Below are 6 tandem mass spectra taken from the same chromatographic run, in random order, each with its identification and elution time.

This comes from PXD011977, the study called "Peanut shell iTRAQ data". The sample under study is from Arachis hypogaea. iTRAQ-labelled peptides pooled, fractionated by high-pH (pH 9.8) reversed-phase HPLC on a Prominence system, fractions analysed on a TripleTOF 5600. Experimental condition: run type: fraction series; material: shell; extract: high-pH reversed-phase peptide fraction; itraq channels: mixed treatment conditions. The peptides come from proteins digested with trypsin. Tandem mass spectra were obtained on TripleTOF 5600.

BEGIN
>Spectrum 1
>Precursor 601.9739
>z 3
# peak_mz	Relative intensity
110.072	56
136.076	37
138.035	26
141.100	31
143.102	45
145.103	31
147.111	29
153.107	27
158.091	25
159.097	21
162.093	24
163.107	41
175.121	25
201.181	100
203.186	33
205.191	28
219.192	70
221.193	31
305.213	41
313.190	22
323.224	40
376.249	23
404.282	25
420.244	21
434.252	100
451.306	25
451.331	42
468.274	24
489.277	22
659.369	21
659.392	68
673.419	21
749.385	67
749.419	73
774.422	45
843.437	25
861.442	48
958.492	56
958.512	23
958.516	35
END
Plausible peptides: {"(itraq8)-ELSDPPSDGISNLR": "99%"}
Fragment matches:
* 434.252 = b1
* 659.392 = y6
* 749.385 = b4
* 958.492 = y9
* 861.442 = y8
* 774.422 = y7
* 305.213 = cleaved tag
* 175.121 = y1
* 843.437 = y8-H2O
* 158.091 = y1-NH3
* 489.277 = y4
Eluted at 17.1 min

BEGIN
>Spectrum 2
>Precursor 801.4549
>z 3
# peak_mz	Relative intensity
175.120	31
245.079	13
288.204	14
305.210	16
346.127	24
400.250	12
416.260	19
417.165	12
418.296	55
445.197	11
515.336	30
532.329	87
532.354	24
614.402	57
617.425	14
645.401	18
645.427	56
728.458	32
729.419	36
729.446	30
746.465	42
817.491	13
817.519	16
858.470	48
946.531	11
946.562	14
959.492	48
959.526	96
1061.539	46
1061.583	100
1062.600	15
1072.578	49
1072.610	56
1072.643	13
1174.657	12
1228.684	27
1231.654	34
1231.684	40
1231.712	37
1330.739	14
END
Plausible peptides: {"(itraq8)-INITAEDLGVITEDVVQLR": "99%"}
Fragment matches:
* 1061.583 = b7
* 959.526 = y8
* 532.329 = b2
* 614.402 = y5
* 645.427 = b3
* 1072.610 = y9
* 418.296 = b1
* 858.470 = y7
* 746.465 = b4
* 1231.684 = b9
* 729.419 = y6
* 728.458 = b4-H2O
* 175.120 = y1
* 729.446 = b4-NH3
* 515.336 = y4
* 1228.684 = y11
* 346.127 = internal TED
* 416.260 = y3
* 817.519 = b5
* 1330.739 = b10
* 288.204 = y2
* 946.562 = b6
* 617.425 = a3
* 245.079 = internal ED
* 417.165 = internal TAED
* 1174.657 = b8
* 445.197 = internal TEDV
Eluted at 58.4 min

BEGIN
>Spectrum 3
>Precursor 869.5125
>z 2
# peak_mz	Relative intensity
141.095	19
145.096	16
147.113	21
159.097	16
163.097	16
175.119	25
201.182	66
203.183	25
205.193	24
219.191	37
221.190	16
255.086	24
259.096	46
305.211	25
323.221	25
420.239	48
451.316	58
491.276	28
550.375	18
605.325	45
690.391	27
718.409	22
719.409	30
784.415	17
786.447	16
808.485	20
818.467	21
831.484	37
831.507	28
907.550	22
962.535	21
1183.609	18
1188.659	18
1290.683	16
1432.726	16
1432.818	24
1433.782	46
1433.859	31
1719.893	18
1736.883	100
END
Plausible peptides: {"(itraq8)-DANLLVEEVK(itraq8)": "99%"}
Fragment matches:
* 451.316 = y1
* 420.239 = b1
* 605.325 = b3
* 831.484 = b5
* 491.276 = b2
* 718.409 = b4
* 907.550 = y5
* 808.485 = y4
* 1188.659 = b8
Eluted at 23.6 min

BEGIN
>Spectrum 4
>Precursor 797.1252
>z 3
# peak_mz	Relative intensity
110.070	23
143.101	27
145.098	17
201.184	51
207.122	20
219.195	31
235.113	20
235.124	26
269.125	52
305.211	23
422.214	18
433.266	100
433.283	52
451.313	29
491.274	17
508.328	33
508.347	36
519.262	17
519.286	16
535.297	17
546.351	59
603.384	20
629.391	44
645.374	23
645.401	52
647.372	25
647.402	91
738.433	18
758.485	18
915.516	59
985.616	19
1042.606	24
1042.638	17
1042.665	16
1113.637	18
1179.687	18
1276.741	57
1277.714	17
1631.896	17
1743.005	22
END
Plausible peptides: {"(itraq8)-QLTPGNPTPHGGGLIHGK(itraq8)": "99%"}
Fragment matches:
* 433.266 = b1
* 647.402 = b3
* 546.351 = b2
* 915.516 = b6
* 1276.741 = y10
* 269.125 = internal PGN
* 645.401 = y3
* 629.391 = b3-H2O
* 508.347 = y2
* 451.313 = y1
* 110.070 = imm(H)
* 305.211 = cleaved tag
* 985.616 = y7
* 758.485 = y4
* 1179.687 = y9
* 1113.637 = b8
* 1042.638 = y8
* 1631.896 = b14
Eluted at 9.7 min

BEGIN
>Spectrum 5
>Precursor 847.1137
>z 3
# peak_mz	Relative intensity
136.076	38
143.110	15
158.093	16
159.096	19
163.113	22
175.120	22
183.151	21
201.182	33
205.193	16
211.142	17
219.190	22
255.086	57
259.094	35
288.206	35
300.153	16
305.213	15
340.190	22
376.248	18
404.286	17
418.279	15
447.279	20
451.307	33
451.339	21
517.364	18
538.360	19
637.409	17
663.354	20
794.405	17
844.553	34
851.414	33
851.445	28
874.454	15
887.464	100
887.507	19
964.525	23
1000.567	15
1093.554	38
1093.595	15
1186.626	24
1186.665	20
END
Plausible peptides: {"(itraq8)-AASEMGLEFLGEIPLEMEIR": "99%"}
Fragment matches:
* 887.464 = y7
* 1093.554 = b8
* 288.206 = y2
* 851.414 = b6
* 1186.626 = y10
* 964.525 = b7
* 340.190 = internal EIP
* 175.120 = y1
* 663.354 = b4
* 447.279 = b2
* 376.248 = b1
* 794.405 = b5
* 158.093 = y1-NH3
* 305.213 = cleaved tag
* 1000.567 = y8
Eluted at 59.2 min

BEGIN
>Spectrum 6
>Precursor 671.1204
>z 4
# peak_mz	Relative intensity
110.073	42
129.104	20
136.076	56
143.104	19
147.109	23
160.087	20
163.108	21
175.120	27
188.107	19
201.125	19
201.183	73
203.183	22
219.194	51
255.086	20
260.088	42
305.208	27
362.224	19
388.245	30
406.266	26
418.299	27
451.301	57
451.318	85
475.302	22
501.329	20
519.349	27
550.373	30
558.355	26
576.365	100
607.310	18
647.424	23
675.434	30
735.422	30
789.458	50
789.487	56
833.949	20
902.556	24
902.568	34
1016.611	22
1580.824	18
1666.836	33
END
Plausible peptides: {"(itraq8)-TLGVNLISGDLYDHESLVK(itraq8)": "99%"}
Fragment matches:
* 576.365 = b3
* 451.318 = y1
* 136.076 = imm(Y)
* 789.487 = b5
* 110.073 = imm(H)
* 260.088 = internal SGD
* 1666.836 = y12
* 675.434 = b4
* 519.349 = b2
* 406.266 = b1
* 558.355 = b3-H2O
* 902.556 = b6
* 1016.611 = y6
* 501.329 = b2-H2O
* 833.949 = y12²⁺
* 201.125 = internal IS
Eluted at 37.0 min